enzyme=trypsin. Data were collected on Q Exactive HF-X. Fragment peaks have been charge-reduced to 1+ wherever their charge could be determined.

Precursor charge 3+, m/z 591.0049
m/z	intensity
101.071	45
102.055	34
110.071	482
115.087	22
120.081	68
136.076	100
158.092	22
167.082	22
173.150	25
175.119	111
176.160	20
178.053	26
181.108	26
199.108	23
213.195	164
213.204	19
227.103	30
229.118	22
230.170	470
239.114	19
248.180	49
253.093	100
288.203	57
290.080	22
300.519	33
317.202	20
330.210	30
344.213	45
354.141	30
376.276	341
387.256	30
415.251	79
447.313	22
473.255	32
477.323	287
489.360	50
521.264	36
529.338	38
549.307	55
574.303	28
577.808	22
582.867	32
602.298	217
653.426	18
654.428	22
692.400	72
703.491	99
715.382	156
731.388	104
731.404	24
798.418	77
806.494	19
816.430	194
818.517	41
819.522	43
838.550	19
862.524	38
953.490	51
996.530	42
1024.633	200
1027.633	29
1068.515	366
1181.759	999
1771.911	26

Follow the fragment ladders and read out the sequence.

The precursor ion (m/z 591.0049, charge 3+) has a neutral mass of 1769.993 Da.

y series (read from the C-terminus; start 19.018, water plus a proton):
y1 376.276: +357.258 = K(+229.16)
y2 477.323: +101.047 = T
y4 703.491: +226.168 = a mass that would fit L/I + L/I
y5 818.517: +115.026 = D
What is left from the last y ion to MH+: 952.48 = unidentified residues

b-ion series, N-terminus onward, starting at 1.007 (a proton):
b2 473.255: +472.248 = a gap that fits D + Q, or E + N, or G + W, after taking off the terminal +229.16 (order open)
b3 602.298: +129.043 = E
b4 715.382: +113.084 = L/I
b5 816.430: +101.048 = T
b6 953.490: +137.060 = H
b7 1068.515: +115.025 = D

So far the sequence reads {472.248}ELTHD{226.168}TK(+229.16), with masses in place of the unread parts. Each L may be isoleucine.

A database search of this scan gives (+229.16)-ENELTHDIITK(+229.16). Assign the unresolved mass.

472.248 Da is (+229.16)-EN, whose residues add up to 472.248.
226.168 Da is II, whose residues add up to 226.168.
The peptide's calculated mass is 1769.993 Da.

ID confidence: 0.95
Peak identities: imm. H 110.071, whole tag 230.170, b7 1068.515, y1 376.276, y2 477.323, b3 602.298, b5 816.430, b4 715.382, y4 703.491, b5-H2O 798.418, b6 953.490, y5 isotope 819.522, y5 818.517, imm. E 102.055, b2 473.255, internal THD 354.141, a3 574.303